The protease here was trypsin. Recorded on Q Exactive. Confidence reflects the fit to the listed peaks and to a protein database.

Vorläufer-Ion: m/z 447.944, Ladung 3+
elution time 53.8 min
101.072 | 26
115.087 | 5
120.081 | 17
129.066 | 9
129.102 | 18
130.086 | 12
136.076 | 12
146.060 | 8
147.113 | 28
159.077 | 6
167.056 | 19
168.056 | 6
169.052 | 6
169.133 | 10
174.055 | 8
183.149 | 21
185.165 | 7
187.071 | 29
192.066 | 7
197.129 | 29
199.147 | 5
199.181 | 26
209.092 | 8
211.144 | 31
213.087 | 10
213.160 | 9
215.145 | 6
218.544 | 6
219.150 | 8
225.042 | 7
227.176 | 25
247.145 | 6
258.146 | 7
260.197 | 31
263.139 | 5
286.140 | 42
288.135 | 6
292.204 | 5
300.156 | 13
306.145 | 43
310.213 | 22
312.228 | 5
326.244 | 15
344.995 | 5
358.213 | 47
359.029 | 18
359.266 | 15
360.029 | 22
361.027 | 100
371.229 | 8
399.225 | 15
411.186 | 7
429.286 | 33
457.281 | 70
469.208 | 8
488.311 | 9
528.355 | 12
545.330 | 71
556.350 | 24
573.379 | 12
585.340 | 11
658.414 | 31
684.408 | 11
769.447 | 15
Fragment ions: immonium Q = 101.07, immonium F = 120.08, y1-H2O = 129.10, y1-NH3 = 130.09, y1 = 147.11, a2 = 169.13, b2 = 197.13, y2 = 260.20, internal GEV = 286.14, b3-H2O = 292.20, internal IGE = 300.16, b3 = 310.21, internal PLF = 358.21, y3 = 359.27, internal IGEV = 399.23, a4 = 429.29, b4 = 457.28, y4 = 488.31, a5 = 528.36, y5 = 545.33, b5 = 556.35, internal PLFVQ = 585.34, y6 = 658.41, b6 = 684.41, y7-NH3 = 769.45
Best candidate: VPLFVQIGEVIK
Estimated probability: 0.99
Modified residues: none; Chemical formula: C65H108N14O16; Calculated mass: 1340.8068 Da; Intensity explained: 53%